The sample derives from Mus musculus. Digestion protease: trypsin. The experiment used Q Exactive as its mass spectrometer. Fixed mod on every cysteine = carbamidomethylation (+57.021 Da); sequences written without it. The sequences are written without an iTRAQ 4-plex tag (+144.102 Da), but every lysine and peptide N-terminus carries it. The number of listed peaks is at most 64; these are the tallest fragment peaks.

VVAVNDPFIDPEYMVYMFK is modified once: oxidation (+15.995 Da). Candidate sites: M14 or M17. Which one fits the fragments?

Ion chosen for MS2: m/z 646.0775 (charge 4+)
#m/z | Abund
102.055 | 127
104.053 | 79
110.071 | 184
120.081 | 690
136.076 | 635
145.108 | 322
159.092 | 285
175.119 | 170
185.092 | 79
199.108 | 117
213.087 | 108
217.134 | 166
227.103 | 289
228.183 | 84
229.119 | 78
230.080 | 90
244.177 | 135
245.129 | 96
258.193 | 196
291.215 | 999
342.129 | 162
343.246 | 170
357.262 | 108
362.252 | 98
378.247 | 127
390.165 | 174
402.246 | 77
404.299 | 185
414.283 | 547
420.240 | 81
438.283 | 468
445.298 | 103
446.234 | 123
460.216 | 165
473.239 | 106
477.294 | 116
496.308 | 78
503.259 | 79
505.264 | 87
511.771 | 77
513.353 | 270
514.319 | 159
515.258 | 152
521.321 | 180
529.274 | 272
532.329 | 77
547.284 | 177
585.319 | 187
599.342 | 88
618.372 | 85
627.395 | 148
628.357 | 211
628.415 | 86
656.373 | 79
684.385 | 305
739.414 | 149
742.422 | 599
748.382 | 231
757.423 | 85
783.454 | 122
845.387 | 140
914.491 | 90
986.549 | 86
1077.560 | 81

So it is M17: VVAVNDPFIDPEYMVYM(ox)FK. y3 at 585.319 and y4 at 748.382 can be explained by M17 but not by M14.

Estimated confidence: 99%
Peak assignments: Imm-E = 102.055, Imm-M = 104.053, Imm-F = 120.081, Imm-Y = 136.076, whole tag = 145.108, int DP-CO = 185.092, int PE-CO = 199.108, int DP = 213.087, int PF-CO = 217.134, int PE = 227.103, int ID = 229.119, b1 = 244.177, int PF = 245.129, y1 = 291.215, int DPE = 342.129, b2 = 343.246, int PEY = 390.165, b3 = 414.283, y2 = 438.283, int DPFI = 473.239, b4 = 513.353, y3-CH4SO = 521.321, y3 = 585.319, b5 = 627.395, y4-CH4SO = 684.385, b6 = 742.422, y4 = 748.382, y5-CH4SO = 783.454, y6-CH4SO = 914.491, b8 = 986.549, y7-CH4SO = 1077.560